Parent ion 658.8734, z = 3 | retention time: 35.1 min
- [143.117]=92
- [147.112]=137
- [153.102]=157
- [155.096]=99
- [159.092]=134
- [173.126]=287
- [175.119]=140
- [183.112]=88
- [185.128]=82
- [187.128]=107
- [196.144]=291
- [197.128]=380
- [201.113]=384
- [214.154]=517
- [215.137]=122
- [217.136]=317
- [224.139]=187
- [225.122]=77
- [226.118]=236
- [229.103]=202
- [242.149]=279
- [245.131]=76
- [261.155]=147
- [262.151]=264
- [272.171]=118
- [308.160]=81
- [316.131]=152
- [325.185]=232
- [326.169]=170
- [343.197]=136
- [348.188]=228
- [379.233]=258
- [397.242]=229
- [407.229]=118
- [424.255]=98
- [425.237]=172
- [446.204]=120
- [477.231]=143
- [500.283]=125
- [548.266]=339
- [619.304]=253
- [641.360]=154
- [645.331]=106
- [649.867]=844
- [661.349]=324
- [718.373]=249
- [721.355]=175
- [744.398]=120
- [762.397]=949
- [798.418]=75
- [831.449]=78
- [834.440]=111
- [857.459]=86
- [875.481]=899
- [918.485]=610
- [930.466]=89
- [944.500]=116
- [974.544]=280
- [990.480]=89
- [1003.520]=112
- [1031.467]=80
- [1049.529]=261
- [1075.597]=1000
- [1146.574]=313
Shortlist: not identified
Measured neutral mass: 1973.598 Da
Seems to contain ions of: QLTVLTLAESNK (2+, m/z 658.87): 147.11 [y1]; 242.15 [b2]; 261.16 [y2]; 343.20 [b3]; 348.19 [y3]; 477.23 [y4]; 548.27 [y5]; 661.35 [y6]; 762.40 [y7]; 875.48 [y8]; 1075.60 [y10]

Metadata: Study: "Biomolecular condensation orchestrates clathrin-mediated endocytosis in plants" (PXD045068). Organism of origin: Arabidopsis thaliana. Recorded for this sample: strain: PSB-D; material: cell suspension culture. Proteins were cut into peptides with trypsin. Run on Q Exactive.